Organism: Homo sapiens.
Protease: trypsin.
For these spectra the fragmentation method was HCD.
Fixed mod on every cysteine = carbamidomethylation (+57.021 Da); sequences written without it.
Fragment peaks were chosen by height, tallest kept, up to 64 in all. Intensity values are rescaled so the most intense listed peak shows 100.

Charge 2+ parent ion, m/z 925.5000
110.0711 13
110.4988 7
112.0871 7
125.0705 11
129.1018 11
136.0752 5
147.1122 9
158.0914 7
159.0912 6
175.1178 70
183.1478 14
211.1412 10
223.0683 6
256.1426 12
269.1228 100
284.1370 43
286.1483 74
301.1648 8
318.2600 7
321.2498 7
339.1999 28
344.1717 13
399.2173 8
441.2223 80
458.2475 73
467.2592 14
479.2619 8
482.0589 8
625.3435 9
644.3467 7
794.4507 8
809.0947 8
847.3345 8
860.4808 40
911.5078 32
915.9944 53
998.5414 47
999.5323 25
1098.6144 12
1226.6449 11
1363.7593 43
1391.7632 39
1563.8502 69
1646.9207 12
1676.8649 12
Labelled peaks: 112.0871 = imm(R-17); 158.0914 = y1-17; 159.0912 = imm(W); 175.1178 = y1; 183.1478 = internal PL-28; 211.1412 = internal PL; 256.1426 = internal PW-28; 269.1228 = b2-17; 284.1370 = internal PW; 286.1483 = b2; 339.1999 = internal PLQ; 344.1717 = y2-17; 441.2223 = y3-17; 458.2475 = y3; 467.2592 = internal PLQQ; 479.2619 = b4-17; 644.3467 = y5; 860.4808 = y15^2+; 911.5078 = y8; 915.9944 = prec-18^2+; 998.5414 = y9; 1363.7593 = a13; 1391.7632 = b13; 1563.8502 = y14
Suggested sequence: ERPLQQVSPVASVPWR at M+1
Match probability: 0.90
Modified residues: none | Chemical formula: C83H133N25O23 | Bonds covered: 7 of 15 | Source protein: Uncharacterized protein KIAA1671 (KIAA1671, Q9BY89) | Position in protein: 1481-1496 | Residues the ladder does not order: P3-V7, P9-A11, S12-V13, P14-W15